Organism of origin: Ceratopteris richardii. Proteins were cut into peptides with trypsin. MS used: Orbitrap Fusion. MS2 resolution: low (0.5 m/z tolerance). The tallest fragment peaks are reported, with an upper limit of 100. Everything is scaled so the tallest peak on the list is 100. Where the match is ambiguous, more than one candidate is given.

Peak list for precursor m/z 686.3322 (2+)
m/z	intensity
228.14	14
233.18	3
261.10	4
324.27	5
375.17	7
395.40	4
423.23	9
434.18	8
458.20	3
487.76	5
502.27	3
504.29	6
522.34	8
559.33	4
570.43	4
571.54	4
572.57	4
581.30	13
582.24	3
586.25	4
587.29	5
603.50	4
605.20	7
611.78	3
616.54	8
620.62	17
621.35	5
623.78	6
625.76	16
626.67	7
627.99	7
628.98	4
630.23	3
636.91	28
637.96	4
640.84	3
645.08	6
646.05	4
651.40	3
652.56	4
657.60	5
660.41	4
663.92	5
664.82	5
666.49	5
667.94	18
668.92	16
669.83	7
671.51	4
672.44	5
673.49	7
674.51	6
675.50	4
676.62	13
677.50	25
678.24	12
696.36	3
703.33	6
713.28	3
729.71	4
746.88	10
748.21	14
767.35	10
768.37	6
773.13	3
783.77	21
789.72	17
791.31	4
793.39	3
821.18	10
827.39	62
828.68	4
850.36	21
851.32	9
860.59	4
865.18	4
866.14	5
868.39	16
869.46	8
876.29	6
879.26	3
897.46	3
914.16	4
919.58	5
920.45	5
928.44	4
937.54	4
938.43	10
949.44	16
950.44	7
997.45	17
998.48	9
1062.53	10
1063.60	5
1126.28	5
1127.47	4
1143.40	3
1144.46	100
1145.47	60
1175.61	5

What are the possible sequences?
* VQFETWFTDAK, probability 99%

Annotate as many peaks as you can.
1144.46 y9, 1145.47 y9 13C, 636.91 y10²⁺, 677.50 precursor-H2O²⁺, 850.36 y7-H2O, 997.45 y8, 868.39 y7, 228.14 b2, 581.30 y5, 938.43 b7, 767.35 y6, 998.48 y8 13C, 851.32 y7-H2O 13C, 434.18 y4, 869.46 y7 13C, 375.17 b3, 605.20 b5, 768.37 y6 13C, 504.29 b4, 587.29 b5-H2O, 791.31 b6, 582.24 y5 13C

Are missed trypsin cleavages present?
None.

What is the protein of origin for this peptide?
Purple acid phosphatase (KP509_05G097200, A0A8T2V159), residues 335 to 345.

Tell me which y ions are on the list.
y4, y5, y6, y7, y8, y9 and y10.

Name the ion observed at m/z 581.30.
The peak at m/z 581.30 belongs to y5, i.e. the last 5 residues (FTDAK), charge 1+.